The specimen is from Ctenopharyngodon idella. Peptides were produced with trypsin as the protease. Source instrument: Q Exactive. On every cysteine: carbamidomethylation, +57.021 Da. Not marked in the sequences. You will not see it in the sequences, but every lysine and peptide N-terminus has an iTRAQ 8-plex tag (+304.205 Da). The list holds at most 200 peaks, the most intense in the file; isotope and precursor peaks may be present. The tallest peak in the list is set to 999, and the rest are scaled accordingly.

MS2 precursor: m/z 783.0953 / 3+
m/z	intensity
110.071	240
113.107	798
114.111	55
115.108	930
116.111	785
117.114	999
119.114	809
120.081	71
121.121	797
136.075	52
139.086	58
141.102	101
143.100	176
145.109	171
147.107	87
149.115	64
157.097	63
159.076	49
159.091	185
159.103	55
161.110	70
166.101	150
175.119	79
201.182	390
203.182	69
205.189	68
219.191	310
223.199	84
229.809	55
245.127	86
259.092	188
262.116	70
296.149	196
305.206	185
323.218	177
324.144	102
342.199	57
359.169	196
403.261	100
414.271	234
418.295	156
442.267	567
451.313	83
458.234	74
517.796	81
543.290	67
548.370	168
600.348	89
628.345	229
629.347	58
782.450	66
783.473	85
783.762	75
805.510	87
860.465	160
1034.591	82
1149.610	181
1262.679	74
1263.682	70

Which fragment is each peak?
imm(H) 110.071 | reporter 113.107 | reporter 114.111 | reporter 115.108 | reporter 116.111 | reporter 117.114 | reporter 119.114 | reporter 121.121 | imm(W) 159.091 | internal PF 245.127 | internal FN 262.116 | internal PFN 359.169 | y4++ 403.261 | a1 414.271 | b1 442.267 | y1 451.313 | internal PFNV 458.234 | y6++ 517.796 | b6++ 543.290 | y2 548.370 | a2 600.348 | b2 628.345 | b2 M+1 629.347 | y4 805.510 | y12++ 860.465 | y6 1034.591 | y7 1149.610 | y8 1262.679 | y8 M+1 1263.682

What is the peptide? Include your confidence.
1) HWPFNVIN[Deamidated]DNTRPK (confidence 0.90)
2) HWPFNVINDN[Deamidated]TRPK (confidence 0.05)
The site of the modification is ambiguous.

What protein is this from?
Heat shock cognate 71 kDa protein (F4YAX4), residues 89 to 102 (other genes whose proteins hold it: 3).

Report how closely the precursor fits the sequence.
The calculated m/z comes out at 783.0971, for an error of -2.3 ppm.